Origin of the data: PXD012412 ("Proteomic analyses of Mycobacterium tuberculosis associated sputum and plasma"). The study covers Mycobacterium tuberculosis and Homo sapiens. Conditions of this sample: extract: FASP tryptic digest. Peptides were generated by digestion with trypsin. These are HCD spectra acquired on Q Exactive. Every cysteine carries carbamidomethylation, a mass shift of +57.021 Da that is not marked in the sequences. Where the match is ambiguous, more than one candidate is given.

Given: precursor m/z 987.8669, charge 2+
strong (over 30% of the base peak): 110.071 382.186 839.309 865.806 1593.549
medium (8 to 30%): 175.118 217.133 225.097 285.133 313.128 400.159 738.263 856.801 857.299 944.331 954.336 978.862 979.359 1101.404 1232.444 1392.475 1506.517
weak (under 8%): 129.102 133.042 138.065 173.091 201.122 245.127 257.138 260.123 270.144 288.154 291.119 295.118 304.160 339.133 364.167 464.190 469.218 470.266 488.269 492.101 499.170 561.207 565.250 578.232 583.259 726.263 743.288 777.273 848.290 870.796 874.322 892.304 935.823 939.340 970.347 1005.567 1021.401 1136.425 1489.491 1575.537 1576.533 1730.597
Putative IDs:
1. PFHSNCMFDTCNCER | almost certain
Modified residues: only the fixed ones; Formula: C79H115N25O27S4; Calculated mass: 1973.7277 Da; Precursor error: -4.3 ppm; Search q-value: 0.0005; Observed mass: 1973.719 Da; Order not shown by the fragments: none
Marked peaks: 175.118 -> y1 | 304.160 -> y2 | 464.190 -> y3 | 578.232 -> y4 | 738.263 -> y5 | 839.309 -> y6 | 954.336 -> y7 | 1101.404 -> y8 | 1232.444 -> y9 | 1392.475 -> y10 | 1506.517 -> y11 | 1593.549 -> y12 | 1730.597 -> y13 | 865.806 -> y13^2+ | 939.340 -> y14^2+ | 245.127 -> b2 | 382.186 -> b3 | 469.218 -> b4 | 583.259 -> b5 | 743.288 -> b6 | 874.322 -> b7 | 1021.401 -> b8 | 1136.425 -> b9 | 561.207 -> y4-17 | 1489.491 -> y11-17 | 1575.537 -> y12-18 | 1576.533 -> y12-17 | 856.801 -> y13-18^2+ | 565.250 -> b5-18 | 726.263 -> b6-17 | 857.299 -> b7-17 | 892.304 -> b14-17^2+ | 217.133 -> a2 | 978.862 -> precursor-18^2+ | 979.359 -> precursor-17^2+ | 225.097 -> int HS | 257.138 -> int FH-28 | 285.133 -> int FH | 499.170 -> int HSNC | 110.071 -> imm(H) | 133.042 -> imm(C(cam))